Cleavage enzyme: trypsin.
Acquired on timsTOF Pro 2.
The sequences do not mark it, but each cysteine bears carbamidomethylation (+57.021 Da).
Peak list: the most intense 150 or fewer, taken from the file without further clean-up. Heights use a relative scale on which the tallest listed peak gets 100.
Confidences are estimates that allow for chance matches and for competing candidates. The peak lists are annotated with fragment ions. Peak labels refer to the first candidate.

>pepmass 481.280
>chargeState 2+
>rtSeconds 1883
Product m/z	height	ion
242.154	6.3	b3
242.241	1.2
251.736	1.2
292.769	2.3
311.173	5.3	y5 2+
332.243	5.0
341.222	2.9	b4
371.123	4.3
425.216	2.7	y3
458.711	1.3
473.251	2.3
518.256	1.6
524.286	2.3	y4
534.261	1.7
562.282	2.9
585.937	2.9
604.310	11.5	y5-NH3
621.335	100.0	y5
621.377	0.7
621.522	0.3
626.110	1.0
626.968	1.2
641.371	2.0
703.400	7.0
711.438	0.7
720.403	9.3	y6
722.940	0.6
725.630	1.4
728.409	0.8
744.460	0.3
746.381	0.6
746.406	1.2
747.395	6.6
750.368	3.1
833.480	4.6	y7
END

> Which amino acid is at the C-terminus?
Arginine, symbol R.

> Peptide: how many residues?
Its length is 9 residues.

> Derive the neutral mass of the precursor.
Take the m/z, subtract 1.00728, multiply what remains by 2, and you get 960.545 Da.

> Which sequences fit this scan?
AGIVPVSYR 99%